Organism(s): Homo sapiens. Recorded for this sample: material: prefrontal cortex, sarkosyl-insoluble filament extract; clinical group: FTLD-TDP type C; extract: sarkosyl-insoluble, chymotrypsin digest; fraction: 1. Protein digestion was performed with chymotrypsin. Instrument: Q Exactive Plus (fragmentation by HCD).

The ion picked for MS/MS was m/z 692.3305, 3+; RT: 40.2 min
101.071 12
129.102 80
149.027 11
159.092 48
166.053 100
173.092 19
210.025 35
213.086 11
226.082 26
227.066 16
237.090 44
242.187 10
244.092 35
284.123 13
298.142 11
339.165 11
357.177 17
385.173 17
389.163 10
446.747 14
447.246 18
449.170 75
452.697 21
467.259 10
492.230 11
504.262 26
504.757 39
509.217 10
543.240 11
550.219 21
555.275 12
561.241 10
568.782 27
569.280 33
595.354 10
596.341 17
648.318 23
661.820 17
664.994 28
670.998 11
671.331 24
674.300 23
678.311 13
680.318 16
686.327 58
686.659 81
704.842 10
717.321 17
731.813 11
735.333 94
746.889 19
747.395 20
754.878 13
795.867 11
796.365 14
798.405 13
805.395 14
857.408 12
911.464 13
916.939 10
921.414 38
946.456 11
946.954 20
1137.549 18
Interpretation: QDIKKPAEDEWGKTPDAM(ox), probability 99%
Elemental formula: C89H139N23O32S
Error: +0.9 ppm
Intensity explained: 73%
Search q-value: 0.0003
From protein: Ferritin light chain (FTL, P02792)
Protein positions: 80-97
Organism: Homo sapiens
Neutral mass: 2073.970 Da
Order not fixed by the main ion series: Q1-D2, P6-E10, P15-D16
Matched peaks: 101.071 = a(1), 159.092 = immonium W, 166.053 = y(1), 173.092 = y(2)-64, 213.086 = internal PD, 226.082 = b(2)-18, 227.066 = b(2)-17, 237.090 = y(2), 242.187 = internal IK, 244.092 = b(2), 284.123 = internal PDA, 298.142 = internal PAE, 339.165 = b(3)-18, 357.177 = b(3), 385.173 = y(4)-64, 446.747 = b(8)-18^2+, 449.170 = y(4), 452.697 = y(8)-17^2+, 467.259 = b(4)-18, 504.262 = b(9)-18^2+, 504.757 = b(9)-17^2+, 550.219 = y(5), 568.782 = b(10)-18^2+, 569.280 = b(10)-17^2+, 595.354 = b(5)-18, 596.341 = b(5)-17, 661.820 = b(11)-18^2+, 670.998 = precursor-64^3+, 671.331 = y(7)-64, 678.311 = y(6), 686.327 = precursor-18^3+, 686.659 = precursor-17^3+, 717.321 = y(7)-18, 731.813 = y(13)^2+, 735.333 = y(7), 754.878 = b(13)-17^2+, 805.395 = b(14)-17^2+, 921.414 = y(8), 946.456 = b(17)-18^2+, 946.954 = b(17)-17^2+, 1137.549 = b(10)-17